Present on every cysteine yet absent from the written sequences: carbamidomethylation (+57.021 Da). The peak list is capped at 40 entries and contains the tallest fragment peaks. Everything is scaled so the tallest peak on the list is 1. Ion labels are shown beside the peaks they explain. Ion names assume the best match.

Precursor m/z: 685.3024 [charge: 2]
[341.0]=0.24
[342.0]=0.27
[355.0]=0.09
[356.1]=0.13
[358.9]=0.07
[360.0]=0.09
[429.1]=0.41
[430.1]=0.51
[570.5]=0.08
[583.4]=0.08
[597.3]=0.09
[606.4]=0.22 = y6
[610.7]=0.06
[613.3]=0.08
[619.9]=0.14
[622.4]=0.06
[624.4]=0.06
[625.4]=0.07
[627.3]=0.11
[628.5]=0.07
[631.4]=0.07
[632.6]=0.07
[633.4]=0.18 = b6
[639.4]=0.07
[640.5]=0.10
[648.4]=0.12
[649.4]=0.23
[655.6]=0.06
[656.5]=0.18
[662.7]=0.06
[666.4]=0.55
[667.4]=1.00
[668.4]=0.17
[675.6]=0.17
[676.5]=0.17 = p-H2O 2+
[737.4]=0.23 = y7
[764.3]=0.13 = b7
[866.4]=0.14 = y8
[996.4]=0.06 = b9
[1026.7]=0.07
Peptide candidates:
1. SDTSLEMTMGNAL: favoured, 80%
Neutral mass: 1368.590 Da

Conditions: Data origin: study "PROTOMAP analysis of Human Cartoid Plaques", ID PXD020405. Derived from Homo sapiens. Sample details: material: carotid atherosclerotic plaque tissue; clinical group: carotid atherosclerosis; method: SDS-PAGE in-gel tryptic digest, label-free LC-MS/MS; fraction: gel band 9. The protein sample was treated with trypsin for digestion. Dissociation method: CID. Low-resolution MS/MS; allow 0.5 m/z on fragment masses.